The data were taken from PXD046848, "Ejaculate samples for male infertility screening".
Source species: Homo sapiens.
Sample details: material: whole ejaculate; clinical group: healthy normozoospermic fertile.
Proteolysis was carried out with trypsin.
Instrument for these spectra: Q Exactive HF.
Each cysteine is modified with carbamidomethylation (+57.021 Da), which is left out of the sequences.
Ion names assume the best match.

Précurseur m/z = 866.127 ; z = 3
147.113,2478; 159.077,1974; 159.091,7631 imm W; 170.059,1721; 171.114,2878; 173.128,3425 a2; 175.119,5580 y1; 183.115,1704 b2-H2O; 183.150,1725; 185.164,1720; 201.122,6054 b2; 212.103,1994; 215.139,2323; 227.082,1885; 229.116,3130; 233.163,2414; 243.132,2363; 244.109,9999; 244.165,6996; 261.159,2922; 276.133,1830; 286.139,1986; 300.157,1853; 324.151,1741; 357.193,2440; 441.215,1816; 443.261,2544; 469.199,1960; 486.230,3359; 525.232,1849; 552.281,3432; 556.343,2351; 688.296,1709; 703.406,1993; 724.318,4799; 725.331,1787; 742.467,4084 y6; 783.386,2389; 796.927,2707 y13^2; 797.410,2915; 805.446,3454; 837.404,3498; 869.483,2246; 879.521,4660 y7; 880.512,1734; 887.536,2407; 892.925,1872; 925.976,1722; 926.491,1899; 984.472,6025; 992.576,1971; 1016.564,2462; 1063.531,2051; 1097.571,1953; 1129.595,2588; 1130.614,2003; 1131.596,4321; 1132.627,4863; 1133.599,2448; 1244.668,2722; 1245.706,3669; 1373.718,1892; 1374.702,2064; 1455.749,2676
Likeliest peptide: LSLGTFQAWHGMQFLHNLILNR - 0.60 or another sequence or form - 0.40
Likely co-fragmented peptide: WGLEIDEALFLAGAPK, 2+, precursor 865.46. Ions: y1 147.113, b2 244.109, y2 244.165, b3 357.193, y5 443.261, y6 556.343, y9 887.536, y11 1131.596